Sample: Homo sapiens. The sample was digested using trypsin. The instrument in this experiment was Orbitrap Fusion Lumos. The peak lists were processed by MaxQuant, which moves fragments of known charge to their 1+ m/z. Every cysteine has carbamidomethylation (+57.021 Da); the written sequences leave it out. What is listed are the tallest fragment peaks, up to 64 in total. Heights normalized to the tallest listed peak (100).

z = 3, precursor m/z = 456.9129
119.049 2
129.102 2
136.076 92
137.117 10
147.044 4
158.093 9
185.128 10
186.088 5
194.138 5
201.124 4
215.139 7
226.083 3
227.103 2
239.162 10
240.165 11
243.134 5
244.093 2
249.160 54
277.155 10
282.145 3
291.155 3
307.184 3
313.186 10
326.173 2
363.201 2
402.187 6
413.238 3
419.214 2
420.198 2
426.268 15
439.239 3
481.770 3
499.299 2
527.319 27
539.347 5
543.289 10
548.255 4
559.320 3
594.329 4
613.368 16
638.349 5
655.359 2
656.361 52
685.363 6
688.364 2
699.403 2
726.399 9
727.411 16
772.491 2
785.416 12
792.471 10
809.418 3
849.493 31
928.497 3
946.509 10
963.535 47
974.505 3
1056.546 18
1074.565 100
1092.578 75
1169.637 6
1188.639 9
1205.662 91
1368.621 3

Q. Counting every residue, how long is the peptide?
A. It has 11 residues.

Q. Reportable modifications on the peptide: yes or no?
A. Yes, list a heavy SILAC label on K6 and a heavy SILAC label on R11.

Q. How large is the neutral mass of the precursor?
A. (m/z − 1.00728) × 3 = 1367.717 Da.

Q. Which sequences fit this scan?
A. YLENGK[+8.0142]ETLQR[+10.0083]
Confidence: 99%

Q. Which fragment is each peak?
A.
m/z 136.08: Imm-Y
m/z 185.13: y1
m/z 194.14: internal-GK[+8.0142]
m/z 215.14: internal-TL
m/z 226.08: internal-EN-H2O
m/z 243.13: internal-LE
m/z 244.09: internal-EN
m/z 249.16: a2
m/z 277.16: b2
m/z 313.19: y2
m/z 426.27: y3
m/z 527.32: y4
m/z 594.33: y10-H2O++
m/z 638.35: y5-H2O
m/z 656.36: y5
m/z 792.47: y6
m/z 849.49: y7
m/z 946.51: y8-NH3
m/z 963.54: y8
m/z 1056.55: b9
m/z 1074.57: y9-H2O
m/z 1092.58: y9
m/z 1188.64: y10-NH3
m/z 1205.66: y10

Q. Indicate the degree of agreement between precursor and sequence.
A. Taking 456.9127 as the calculated m/z, the error equals +0.3 ppm.

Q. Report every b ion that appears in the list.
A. b2 and b9.

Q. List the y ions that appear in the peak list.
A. y1, y2, y3, y4, y5, y6, y7, y8, y9 and y10.

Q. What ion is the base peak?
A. The identity of the m/z 1074.565 peak is y9-H2O: the last 9 residues (ENGKETLQR), charge 1+ after loss of water.